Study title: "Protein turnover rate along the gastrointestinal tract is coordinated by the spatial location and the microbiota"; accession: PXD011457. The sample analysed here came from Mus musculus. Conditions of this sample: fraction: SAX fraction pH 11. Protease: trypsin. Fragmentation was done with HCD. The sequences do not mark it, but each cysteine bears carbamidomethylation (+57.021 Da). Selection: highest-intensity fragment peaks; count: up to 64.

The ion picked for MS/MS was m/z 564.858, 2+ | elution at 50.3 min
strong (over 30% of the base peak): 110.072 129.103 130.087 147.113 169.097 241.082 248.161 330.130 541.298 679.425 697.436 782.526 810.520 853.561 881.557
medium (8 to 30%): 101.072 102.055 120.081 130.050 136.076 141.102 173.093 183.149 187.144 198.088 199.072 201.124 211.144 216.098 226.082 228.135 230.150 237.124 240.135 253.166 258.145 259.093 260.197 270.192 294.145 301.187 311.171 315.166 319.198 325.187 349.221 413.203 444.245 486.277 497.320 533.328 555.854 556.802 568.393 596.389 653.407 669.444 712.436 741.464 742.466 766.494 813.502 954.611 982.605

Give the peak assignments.
y1+: 147.11
y2+: 248.16
y3+: 319.20
y5+: 533.33
b2+: 270.19
b4+: 497.32
b5+: 596.39
b6+: 697.44
b6++: 349.22
b7+: 810.52
b8+: 881.56
b9+: 982.61
y1-H2O+: 129.10
y1-NH3+: 130.09
y2-H2O+: 230.15
y3-H2O+: 301.19
b2-NH3+: 253.17
b6-H2O+: 679.43
a5+: 568.39
a6+: 669.44
a7+: 782.53
a8+: 853.56
a9+: 954.61
precursor-H2O++: 555.85
AT internal: 173.09
VT internal: 201.12
NL internal: 228.14

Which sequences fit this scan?
IRNLVTIATK, high

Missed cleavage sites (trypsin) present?
Missed cleavages: 1; C-terminal to R2.

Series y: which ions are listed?
y1, y2, y3 and y5.

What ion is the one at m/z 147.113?
At m/z 147.113 the ion is y1+, which denotes the last residue (K), charge 1+.